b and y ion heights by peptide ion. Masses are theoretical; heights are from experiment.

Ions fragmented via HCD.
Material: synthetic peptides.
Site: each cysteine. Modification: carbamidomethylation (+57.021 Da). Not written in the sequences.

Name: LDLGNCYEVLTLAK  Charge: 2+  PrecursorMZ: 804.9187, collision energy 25
[147.113 12] y1
[218.150 24] y2
[229.118 34] b2
[331.234 22] y3
[342.202 15] b3
[399.224 8] b4
[432.282 40] y4
[513.267 22] b5
[545.366 33] y5
[548.789 6] y9++
[605.810 12] y10++
[634.321 7] y11++
[644.434 22] y6
[673.297 9] b6
[690.863 100] y12++
[748.377 9] y13++
[773.477 33] y7
[836.361 6] b7
[936.540 51] y8
[965.403 4] b8
[1064.472 8] b9
[1096.571 42] y9
[1177.556 4] b10
[1210.614 27] y10
[1267.635 66] y11
[1278.604 4] b11
[1380.719 9] y12
[1391.688 2] b12
[1462.725 1] b13
[1495.746 4] y13

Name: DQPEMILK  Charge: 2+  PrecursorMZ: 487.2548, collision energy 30
[147.113 19] y1
[244.093 31] b2
[260.197 13] y2
[365.712 27] y6++
[373.281 7] y3
[504.321 12] y4
[633.364 7] y5
[730.417 100] y6

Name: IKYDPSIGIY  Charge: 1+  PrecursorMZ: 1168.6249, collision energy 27
[242.186 5] b2
[352.187 1] y3
[405.250 4] b3
[465.271 5] y4
[520.277 25] b4
[617.329 4] b5
[649.356 100] y6
[704.361 20] b6
[764.383 10] y7
[817.445 58] b7
[874.467 25] b8
[927.446 4] y8
[987.551 71] b9
[1055.541 7] y9

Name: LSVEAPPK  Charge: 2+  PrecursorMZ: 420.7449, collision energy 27
[147.113 3] y1
[201.123 39] b2
[244.166 10] y2
[300.192 1] b3
[320.687 10] y6++
[341.218 91] y3
[364.203 1] y7++
[412.255 45] y4
[429.234 2] b4
[500.271 1] b5
[541.298 39] y5
[597.324 1] b6
[640.366 75] y6
[694.377 1] b7
[727.398 100] y7

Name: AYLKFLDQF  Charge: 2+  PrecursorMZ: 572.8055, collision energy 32
[166.086 100] y1
[235.108 97] b2
[294.145 10] y2
[348.192 22] b3
[409.172 7] y3
[426.237 3] b7++
[476.287 11] b4
[490.266 1] b8++
[522.256 3] y4
[623.355 30] b5
[669.324 7] y5
[736.439 28] b6
[797.419 31] y6
[851.466 37] b7
[910.503 37] y7
[979.525 7] b8
[1073.567 2] y8

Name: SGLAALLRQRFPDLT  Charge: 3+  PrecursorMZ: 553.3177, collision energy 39
[120.066 21] y1
[145.061 22] b2
[233.150 5] y2
[258.145 26] b3
[329.182 4] b4
[348.177 1] y3
[400.219 2] b5
[445.229 7] y4
[516.783 2] y8++
[533.828 4] b10++
[573.325 5] y9++
[592.298 3] y5
[607.362 1] b11++
[626.387 1] b7
[629.867 10] y10++
[655.888 1] b12++
[665.385 44] y11++
[700.904 100] y12++
[713.402 37] b13++
[748.399 3] y6
[757.446 19] y13++
[769.944 1] b14++
[782.488 1] b8
[785.957 19] y14++
[876.457 4] y7

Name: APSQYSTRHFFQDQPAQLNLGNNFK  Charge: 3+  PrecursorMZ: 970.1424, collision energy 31
[147.113 18] y1
[169.097 26] b2
[256.129 12] b3
[294.181 21] y2
[384.188 19] b4
[408.224 17] y3
[514.749 20] b9++
[522.267 13] y4
[524.283 9] y9++
[547.251 8] b5
[579.289 61] y5
[588.283 36] b10++
[608.328 20] y11++
[661.817 28] b11++
[692.373 38] y6
[725.847 33] b12++
[783.360 100] b13++
[806.416 43] y7
[847.390 93] b14++
[891.432 18] b8
[895.916 11] b15++
[919.500 51] y8
[931.434 23] b16++
[995.464 18] b17++
[1009.498 12] y17++
[1028.491 26] b9
[1047.558 25] y9
[1052.006 10] b18++
[1087.548 9] y18++
[1109.027 12] b19++
[1118.595 31] y10
[1165.569 9] b20++
[1175.559 13] b10
[1181.588 21] y20++
[1215.648 98] y11
[1263.120 18] y21++
[1322.628 12] b11
[1343.707 11] y12
[1370.665 11] y23++
[1458.734 12] y13
[1565.713 35] b13
[1693.772 12] b14